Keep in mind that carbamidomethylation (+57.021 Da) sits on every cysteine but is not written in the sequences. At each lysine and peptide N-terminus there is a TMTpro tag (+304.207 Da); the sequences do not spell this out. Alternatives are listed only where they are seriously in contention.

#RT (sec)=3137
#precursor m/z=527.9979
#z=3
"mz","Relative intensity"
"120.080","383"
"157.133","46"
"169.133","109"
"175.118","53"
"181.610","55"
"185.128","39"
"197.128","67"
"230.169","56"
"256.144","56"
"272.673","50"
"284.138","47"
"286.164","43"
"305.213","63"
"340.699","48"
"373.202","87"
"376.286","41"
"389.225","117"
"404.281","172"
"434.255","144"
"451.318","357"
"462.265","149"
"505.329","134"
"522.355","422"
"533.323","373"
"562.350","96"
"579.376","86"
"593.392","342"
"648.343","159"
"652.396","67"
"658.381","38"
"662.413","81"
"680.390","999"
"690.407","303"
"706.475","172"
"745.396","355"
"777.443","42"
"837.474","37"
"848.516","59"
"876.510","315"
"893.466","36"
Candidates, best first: {"EVFPVLAAK": 0.99}
Modifications: only the fixed ones; Calculated mass: 1580.9787 Da; Backbone bonds with an ion: 8 of 8; Observed mass: 1580.972 Da
Peak identities:
451.318 → y1
522.355 → y2
593.392 → y3
706.475 → y4
434.255 → b1
533.323 → b2
680.390 → b3
777.443 → b4
876.510 → b5
505.329 → a2
652.396 → a3
848.516 → a5
157.133 → int(LA-28)
169.133 → int(PV-28)
185.128 → int(LA)
197.128 → int(PV)
120.080 → imm F
305.213 → tag ion

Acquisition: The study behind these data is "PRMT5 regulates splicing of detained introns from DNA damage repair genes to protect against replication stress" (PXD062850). Derived from Homo sapiens. Experimental condition: material: Merkel cell carcinoma cells. Protease: trypsin. Mass spectrometer Orbitrap Eclipse, fragmentation HCD.